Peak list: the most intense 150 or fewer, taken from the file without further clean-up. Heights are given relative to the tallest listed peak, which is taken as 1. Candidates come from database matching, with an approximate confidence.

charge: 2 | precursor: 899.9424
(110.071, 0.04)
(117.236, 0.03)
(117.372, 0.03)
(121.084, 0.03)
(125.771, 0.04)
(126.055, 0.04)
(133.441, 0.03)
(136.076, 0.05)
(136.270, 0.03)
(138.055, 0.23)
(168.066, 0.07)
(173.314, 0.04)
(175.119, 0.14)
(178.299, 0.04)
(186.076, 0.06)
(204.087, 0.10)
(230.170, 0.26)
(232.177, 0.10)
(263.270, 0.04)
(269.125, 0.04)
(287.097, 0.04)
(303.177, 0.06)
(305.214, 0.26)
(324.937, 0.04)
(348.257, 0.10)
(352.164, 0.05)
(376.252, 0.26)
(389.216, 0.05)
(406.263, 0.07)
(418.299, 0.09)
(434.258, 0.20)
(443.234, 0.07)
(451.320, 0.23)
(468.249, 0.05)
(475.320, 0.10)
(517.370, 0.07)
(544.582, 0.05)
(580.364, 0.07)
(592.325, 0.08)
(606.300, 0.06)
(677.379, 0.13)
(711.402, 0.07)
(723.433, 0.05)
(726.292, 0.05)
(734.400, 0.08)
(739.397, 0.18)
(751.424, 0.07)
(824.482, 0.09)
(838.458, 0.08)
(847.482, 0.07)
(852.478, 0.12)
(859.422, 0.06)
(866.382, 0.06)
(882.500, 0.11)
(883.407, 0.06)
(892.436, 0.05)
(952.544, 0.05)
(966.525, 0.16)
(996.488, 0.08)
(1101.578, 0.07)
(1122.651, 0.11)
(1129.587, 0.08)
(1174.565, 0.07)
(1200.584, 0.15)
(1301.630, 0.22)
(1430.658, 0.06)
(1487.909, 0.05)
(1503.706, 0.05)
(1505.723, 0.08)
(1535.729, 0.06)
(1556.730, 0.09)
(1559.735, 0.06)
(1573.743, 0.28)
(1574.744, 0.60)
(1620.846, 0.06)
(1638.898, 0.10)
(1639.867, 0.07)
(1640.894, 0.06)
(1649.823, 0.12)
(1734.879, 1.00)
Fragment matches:
* 175.119 = y1 +R
* 303.177 = y2 +Q
* 434.258 = b1 +(+304.21)-E
* 592.325 = b3 +TG
* 739.397 = b4 +F
* 852.478 = b5 +I
* 966.525 = b6 +N
* 1129.587 = b7 +Y
* 443.234 = y4-CH4SO
* 606.300 = y5-CH4SO
* 883.407 = y7-CH4SO
* 996.488 = y8-CH4SO
* 1200.584 = y10-CH4SO
* 1301.630 = y11-CH4SO
* 406.263 = a1
* 711.402 = a4
* 824.482 = a5
* 136.076 = imm Y
* 305.214 = cleaved tag
Top hit: (+304.21)-ETGFINYYGM(+15.99)QR
P(correct): 0.90
Alternative assignments: none in contention
Error: +1.2 ppm
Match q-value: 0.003
Protein match: Pseudouridylate synthase 7 homolog (Pus7, Q91VU7)
Residues: 367-378
Measured neutral mass: 1797.870 Da

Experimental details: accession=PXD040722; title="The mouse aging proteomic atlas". Sampled organism(s): Mus musculus. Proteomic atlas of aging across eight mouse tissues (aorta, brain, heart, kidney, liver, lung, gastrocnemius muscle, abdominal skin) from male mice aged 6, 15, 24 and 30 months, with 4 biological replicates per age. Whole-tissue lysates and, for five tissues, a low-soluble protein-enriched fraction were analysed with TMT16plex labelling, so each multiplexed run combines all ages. Sample details: strain: C57BL/6J; genotype: wild type; mixed in run: ages 6, 15, 24 and 30 months. Peptides were generated by digestion with trypsin. Tandem mass spectra were obtained on Orbitrap Fusion Lumos.